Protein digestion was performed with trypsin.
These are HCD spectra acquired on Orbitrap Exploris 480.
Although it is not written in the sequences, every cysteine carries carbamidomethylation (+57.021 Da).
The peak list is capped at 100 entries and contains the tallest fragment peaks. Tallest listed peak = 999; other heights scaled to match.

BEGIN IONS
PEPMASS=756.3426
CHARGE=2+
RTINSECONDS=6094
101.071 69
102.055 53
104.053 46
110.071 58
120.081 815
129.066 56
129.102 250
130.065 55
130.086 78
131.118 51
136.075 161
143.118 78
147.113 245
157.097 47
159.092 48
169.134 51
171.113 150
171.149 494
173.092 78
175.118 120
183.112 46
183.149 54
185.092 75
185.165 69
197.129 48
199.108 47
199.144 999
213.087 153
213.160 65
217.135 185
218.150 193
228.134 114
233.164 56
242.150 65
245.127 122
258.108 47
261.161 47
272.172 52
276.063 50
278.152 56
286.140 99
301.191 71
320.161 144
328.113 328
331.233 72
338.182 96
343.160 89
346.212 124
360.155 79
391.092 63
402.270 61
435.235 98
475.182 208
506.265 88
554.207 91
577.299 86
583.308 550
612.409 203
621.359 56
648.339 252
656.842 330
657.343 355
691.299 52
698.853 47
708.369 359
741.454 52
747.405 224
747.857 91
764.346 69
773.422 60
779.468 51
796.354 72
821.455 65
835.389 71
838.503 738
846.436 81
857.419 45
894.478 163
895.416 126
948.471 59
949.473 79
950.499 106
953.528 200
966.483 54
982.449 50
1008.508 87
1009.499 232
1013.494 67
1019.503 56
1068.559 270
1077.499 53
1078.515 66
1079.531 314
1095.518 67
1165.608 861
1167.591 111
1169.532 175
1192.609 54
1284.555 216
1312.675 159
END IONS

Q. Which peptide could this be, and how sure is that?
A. AGVDCDFVAADLMK - 99%

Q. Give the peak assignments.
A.
101.071,a2
104.053,Imm-M
120.081,Imm-F
129.066,b2
129.102,y1-H2O
130.086,y1-NH3
147.113,y1
228.134,b3
242.150,internal-VAA
258.108,internal-AAD
278.152,y2
343.160,b4
360.155,internal-DLM
391.092,internal-DCD
506.265,y4
577.299,y5
648.339,y6
747.405,y7
894.478,y8
1009.499,y9
1169.532,y10
1284.555,y11
Apparently also in the isolation window: VVFPDDPEPIAIAK/2 at m/z 755.91, with b2 199.144, y2 218.150, y3 331.233, b3 346.212, y4 402.270, y6 612.409, y7 741.454, y8 838.503, y9 953.528, y10 1068.559, y11 1165.608, y12 1312.675